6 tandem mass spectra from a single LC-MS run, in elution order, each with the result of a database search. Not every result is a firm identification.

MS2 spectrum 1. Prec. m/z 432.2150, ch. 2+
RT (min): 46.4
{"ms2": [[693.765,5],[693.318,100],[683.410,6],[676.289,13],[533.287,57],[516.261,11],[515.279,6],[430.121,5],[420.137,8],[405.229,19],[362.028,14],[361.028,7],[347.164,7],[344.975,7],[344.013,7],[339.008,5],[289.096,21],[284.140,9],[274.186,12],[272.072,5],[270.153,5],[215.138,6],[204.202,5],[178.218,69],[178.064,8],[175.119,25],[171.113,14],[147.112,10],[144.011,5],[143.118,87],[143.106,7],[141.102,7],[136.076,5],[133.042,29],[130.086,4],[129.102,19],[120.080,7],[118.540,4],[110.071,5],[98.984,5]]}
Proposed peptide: GLC[Carbamidomethyl]QMVR
Confidence in the match: fairly high
Other possibilities: n/a
Calculated monoisotopic mass: 862.4153 Da | Share of listed intensity explained: 63% | Bonds covered: 5 of 6 | Measured neutral mass: 862.415 Da
Assignments: 693.318 -> y5, 143.118 -> a2, 533.287 -> y4, 133.042 -> C(cam) immonium, 175.119 -> y1, 289.096 -> int. C[Carbamidomethyl]Q, 405.229 -> y3, 171.113 -> b2, 676.289 -> y5-NH3, 274.186 -> y2, 516.261 -> y4-NH3, 420.137 -> int. C[Carbamidomethyl]QM, 347.164 -> y5^2+, 515.279 -> y4-H2O

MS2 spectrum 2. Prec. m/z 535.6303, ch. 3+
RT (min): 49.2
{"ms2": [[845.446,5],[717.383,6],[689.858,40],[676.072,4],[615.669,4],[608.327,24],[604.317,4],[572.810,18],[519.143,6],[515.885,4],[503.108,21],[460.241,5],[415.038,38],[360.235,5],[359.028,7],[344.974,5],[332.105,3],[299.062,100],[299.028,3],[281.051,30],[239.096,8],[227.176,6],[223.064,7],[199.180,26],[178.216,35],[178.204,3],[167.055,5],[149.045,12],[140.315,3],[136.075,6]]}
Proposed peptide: not identified
Measured neutral mass: 1603.869 Da

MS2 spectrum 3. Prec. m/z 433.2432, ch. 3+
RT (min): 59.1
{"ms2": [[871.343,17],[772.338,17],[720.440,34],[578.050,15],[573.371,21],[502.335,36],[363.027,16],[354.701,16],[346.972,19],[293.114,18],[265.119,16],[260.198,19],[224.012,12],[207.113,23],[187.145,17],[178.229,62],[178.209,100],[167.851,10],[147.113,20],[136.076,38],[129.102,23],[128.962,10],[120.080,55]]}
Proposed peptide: LTAYEFAK[GG]LK
Confidence in the match: fairly high
Other possibilities: n/a
Calculated monoisotopic mass: 1296.7078 Da | Share of listed intensity explained: 43% | Bonds covered: 5 of 9 | Organism: Homo sapiens | Measured neutral mass: 1296.708 Da
Assignments: 120.080 -> F immonium, 136.076 -> Y immonium, 502.335 -> y3, 720.440 -> y5, 129.102 -> y1-H2O, 573.371 -> y4, 147.113 -> y1, 260.198 -> y2, 187.145 -> a2

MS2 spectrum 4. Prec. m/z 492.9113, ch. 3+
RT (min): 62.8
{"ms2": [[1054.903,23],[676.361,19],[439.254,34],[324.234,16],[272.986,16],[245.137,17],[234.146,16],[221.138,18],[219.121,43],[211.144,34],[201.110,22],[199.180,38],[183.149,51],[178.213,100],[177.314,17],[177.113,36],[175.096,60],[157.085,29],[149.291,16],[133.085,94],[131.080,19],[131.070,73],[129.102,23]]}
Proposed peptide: none found
Measured neutral mass: 1475.712 Da

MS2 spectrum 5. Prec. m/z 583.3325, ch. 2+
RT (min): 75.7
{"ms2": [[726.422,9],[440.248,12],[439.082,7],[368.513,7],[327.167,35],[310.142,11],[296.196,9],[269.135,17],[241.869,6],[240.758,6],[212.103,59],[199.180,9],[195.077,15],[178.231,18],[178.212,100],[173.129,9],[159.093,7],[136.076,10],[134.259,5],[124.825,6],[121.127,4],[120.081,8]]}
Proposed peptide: SPALAPSAIK[GG]P
Confidence in the match: low
Other possibilities: n/a
Measured neutral mass: 1164.650 Da
Assignments: 440.248 -> b5, 726.422 -> y6

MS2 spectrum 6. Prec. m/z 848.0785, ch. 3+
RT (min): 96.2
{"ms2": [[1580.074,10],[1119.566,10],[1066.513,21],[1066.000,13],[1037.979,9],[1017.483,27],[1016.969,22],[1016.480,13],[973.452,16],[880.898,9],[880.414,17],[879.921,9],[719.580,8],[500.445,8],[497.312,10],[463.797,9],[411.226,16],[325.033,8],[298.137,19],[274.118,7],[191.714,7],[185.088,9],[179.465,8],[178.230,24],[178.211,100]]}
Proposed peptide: no reliable match
Measured neutral mass: 2541.214 Da

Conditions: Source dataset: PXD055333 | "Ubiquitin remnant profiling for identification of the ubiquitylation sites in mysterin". The sample derives from Homo sapiens. Experimental condition: strain: HEK293T; material: cells; extract: K-ε-GG ubiquitin remnant peptide enrichment. enzyme=trypsin. Instrument = Orbitrap Fusion Lumos; fragmentation = HCD.